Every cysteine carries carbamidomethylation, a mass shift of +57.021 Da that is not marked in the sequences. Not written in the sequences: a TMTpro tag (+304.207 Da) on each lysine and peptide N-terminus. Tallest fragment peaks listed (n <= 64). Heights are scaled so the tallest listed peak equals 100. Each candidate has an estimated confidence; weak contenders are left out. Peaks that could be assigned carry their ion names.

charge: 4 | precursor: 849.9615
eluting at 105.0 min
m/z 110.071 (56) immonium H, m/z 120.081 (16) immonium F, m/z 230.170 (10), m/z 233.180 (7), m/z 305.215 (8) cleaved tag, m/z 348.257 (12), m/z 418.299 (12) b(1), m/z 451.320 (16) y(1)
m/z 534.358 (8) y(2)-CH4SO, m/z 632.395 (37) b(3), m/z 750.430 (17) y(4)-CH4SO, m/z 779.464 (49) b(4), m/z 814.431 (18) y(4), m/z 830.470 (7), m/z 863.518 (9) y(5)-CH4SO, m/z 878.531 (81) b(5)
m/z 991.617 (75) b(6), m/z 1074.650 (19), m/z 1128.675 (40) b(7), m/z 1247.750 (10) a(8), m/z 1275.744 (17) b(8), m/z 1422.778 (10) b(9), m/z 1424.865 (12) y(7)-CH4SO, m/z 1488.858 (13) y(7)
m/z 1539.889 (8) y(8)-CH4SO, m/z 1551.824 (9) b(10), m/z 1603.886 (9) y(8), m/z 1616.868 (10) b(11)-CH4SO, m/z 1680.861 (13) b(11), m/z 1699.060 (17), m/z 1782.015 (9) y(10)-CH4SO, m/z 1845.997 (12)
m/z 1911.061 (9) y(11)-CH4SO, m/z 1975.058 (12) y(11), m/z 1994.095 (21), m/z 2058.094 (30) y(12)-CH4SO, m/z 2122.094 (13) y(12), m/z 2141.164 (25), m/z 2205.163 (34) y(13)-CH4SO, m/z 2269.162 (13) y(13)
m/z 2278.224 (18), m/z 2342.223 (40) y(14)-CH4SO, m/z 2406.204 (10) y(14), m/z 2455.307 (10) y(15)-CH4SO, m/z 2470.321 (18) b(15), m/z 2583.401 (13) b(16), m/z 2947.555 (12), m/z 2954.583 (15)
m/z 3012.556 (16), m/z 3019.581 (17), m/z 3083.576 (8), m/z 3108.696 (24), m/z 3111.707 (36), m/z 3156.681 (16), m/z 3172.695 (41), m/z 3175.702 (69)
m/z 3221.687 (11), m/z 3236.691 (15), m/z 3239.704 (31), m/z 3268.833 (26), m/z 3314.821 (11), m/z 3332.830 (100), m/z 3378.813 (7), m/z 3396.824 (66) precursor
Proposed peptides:
- LVDFVIHFM[Oxidation]EEIDKEISEM[Oxidation]K [99%]
Modifications: oxidation on M9 and oxidation on M19
Calculated monoisotopic mass: 3395.8178 Da
Error: -0.3 ppm
Share of listed intensity explained: 58%
Taxon: Rattus norvegicus
Neutral mass: 3395.817 Da
Residues whose order the peaks leave open: V2-D3, K14-E15, S17-M19

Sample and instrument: The sample material stems from Rattus norvegicus. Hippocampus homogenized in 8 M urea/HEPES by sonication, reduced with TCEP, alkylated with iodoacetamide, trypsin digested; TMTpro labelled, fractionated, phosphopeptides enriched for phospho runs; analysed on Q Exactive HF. Experimental condition: material: hippocampus; time: aged (70 weeks old at start); tmt mix: ethanol gavage and water gavage rats; fraction: 7. Digestion: trypsin. Instrument = Q Exactive HF.